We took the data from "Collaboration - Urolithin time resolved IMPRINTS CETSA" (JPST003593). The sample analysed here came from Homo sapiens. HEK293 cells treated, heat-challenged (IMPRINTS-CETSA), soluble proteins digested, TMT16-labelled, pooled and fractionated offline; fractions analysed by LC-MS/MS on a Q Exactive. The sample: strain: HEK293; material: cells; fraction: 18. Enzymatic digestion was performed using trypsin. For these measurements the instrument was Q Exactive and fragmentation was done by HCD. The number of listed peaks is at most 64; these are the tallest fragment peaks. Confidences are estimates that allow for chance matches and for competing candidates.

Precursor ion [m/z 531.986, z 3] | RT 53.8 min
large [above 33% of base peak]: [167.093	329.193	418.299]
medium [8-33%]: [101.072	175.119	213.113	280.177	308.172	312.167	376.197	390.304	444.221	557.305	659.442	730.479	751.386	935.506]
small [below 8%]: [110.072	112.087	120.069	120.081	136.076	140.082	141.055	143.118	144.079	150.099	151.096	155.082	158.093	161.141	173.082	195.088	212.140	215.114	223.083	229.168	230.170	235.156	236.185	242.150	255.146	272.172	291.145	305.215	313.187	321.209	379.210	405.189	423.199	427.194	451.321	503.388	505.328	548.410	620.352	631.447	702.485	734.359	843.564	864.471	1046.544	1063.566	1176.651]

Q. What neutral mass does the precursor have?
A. 1592.936 Da. Working: subtract the proton mass 1.00728 from the m/z, then multiply by 3.

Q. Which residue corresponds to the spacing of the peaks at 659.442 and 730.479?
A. Measured gap 71.037 versus residue mass 71.037: a match to alanine (A).

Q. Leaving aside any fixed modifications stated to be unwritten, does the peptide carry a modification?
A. Yes. Modification(s): a TMTpro tag on the N-terminus and carbamidomethylation on H6.

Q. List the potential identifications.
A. [TMTpro]-LLQALH[Carbamidomethyl]IDGPR, 0.90

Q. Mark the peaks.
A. 175.12: y1, 272.17: y2, 329.19: y3, 444.22: y4, 557.31: y5, 751.39: y6, 376.20: y6 2+, 864.47: y7, 935.51: y8, 1063.57: y9, 1176.65: y10, 418.30: b1, 659.44: b3, 730.48: b4, 843.56: b5, 158.09: y1-NH3, 255.15: y2-NH3, 312.17: y3-NH3, 427.19: y4-NH3, 734.36: y6-NH3, 1046.54: y9-NH3, 390.30: a1, 503.39: a2, 631.45: a3, 702.49: a4, 155.08: internal-GP, 242.15: internal-LQ, 280.18: internal-LH[Carbamidomethyl]-CO, 308.17: internal-LH[Carbamidomethyl], 313.19: internal-LQA, 379.21: internal-ALH[Carbamidomethyl], 423.20: internal-H[Carbamidomethyl]ID, 101.07: Imm-Q, 110.07: Imm-H, 112.09: Imm-R-NH3, 305.22: intact tag

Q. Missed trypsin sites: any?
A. No site was missed.

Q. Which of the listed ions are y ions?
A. y1, y2, y3, y4, y5, y6, y7, y8, y9 and y10.

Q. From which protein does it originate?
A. Midasin (MDN1, Q9NU22), residues 3350 to 3360.

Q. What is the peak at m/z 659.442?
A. The peak at m/z 659.442 is assigned to b3, which represents the first 3 residues (LLQ), charge 1+.